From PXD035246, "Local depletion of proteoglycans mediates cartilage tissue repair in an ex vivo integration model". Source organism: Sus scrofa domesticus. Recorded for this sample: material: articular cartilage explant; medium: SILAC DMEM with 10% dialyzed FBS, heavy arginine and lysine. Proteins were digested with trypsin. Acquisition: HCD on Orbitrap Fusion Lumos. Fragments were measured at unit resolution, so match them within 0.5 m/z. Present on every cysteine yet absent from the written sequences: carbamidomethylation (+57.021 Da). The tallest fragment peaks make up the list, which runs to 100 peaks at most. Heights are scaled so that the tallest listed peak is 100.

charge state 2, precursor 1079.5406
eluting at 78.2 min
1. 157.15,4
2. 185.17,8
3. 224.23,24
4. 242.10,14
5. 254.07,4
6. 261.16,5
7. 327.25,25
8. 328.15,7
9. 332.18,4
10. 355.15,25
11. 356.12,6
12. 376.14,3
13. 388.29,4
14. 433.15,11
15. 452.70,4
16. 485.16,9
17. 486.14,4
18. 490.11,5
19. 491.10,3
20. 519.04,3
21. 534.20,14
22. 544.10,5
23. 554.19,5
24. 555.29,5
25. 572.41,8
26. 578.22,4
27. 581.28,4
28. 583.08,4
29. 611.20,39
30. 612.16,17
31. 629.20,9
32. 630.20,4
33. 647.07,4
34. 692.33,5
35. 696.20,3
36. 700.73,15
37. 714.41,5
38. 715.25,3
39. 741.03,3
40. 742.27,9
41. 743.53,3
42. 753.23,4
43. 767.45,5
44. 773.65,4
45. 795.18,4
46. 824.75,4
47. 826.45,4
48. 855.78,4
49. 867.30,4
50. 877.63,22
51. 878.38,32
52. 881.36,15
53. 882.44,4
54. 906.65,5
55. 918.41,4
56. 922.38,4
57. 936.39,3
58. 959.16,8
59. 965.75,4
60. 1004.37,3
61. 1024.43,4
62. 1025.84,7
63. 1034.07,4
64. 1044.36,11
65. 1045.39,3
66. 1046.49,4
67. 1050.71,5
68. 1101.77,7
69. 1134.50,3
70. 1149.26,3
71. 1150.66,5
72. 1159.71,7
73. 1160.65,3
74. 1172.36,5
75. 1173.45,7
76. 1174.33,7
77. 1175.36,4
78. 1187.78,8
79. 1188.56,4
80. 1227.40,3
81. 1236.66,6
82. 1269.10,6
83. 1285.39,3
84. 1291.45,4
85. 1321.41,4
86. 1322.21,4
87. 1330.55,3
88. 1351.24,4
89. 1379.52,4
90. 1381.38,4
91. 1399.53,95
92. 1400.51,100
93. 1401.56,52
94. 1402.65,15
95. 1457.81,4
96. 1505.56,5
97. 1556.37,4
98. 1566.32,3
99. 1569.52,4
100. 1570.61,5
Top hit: QLYPSGLPEEYSFLTTFR[Label:13C(6)15N(4)], near certain
Modifications: a heavy SILAC label on R18
Molecular formula: C95[13C]6H146N18[15N]4O30
Calculated monoisotopic mass: 2157.0658 Da
Share of listed intensity explained: 39%
Ion assignments: y1 (185.17) | y2 (332.18) | y3 (433.15) | y4 (534.20) | y7 (881.36) | y8 (1044.36) | y9 (1173.45) | y11 (1399.53) | y11++ (700.73) | y15++ (877.63) | b2 (242.10) | b4-NH3 (485.16) | b6-NH3 (629.20) | b7-NH3 (742.27) | b4-NH3 isotope (486.14) | y7 isotope (882.44) | y8 isotope (1045.39) | y11 isotope (1400.51)